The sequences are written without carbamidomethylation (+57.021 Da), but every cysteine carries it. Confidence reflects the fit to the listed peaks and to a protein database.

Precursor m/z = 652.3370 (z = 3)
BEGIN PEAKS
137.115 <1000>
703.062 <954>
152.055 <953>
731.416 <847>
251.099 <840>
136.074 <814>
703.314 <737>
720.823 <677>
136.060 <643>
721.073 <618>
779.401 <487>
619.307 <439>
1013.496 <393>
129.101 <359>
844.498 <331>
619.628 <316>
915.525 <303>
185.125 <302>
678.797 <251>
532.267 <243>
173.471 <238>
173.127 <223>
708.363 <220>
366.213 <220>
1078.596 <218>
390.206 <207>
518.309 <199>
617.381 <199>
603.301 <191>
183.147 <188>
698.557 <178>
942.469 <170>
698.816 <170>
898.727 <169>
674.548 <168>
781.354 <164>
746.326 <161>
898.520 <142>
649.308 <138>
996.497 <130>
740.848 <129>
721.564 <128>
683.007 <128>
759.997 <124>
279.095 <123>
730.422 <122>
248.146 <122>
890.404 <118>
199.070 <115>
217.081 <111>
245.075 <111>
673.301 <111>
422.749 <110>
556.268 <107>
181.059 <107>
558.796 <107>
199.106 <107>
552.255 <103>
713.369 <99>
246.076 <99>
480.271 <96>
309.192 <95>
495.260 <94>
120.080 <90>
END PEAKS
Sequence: K[+8.0142]VDGSVNAYAINVS[+79.9663]QK[+8.0142]R[+10.0083], probability 99%
Chemical formula: C61[13C]18H134N17[15N]8O29P
Calculated monoisotopic mass: 1953.9884 Da
Bonds covered: 6 of 16
Source protein: U4/U6.U5 small nuclear ribonucleoprotein 27 kDa protein (SNRNP27, Q8WVK2)
Location: 119-135
Precursor neutral mass: 1953.989 Da
Order not shown by the fragments: K1-S5, V6-N7, I11-K16
Peak labels:
136.074,Y immonium
185.125,y1
309.192,y5-H3PO4(2+)
366.213,y6-H3PO4(2+)
390.206,b8(2+)
422.749,y7-H3PO4(2+)
495.260,b5
518.309,y4-H3PO4
617.381,y5-H3PO4
708.363,b7
731.416,y6-H3PO4
779.401,b8
844.498,y7-H3PO4
915.525,y8-H3PO4
942.469,b9
1013.496,b10
1078.596,y9-H3PO4

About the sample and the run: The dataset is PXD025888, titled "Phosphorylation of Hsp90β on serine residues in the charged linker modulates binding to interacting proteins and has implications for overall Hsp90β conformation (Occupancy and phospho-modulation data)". Sample from Homo sapiens. Run on Orbitrap Fusion.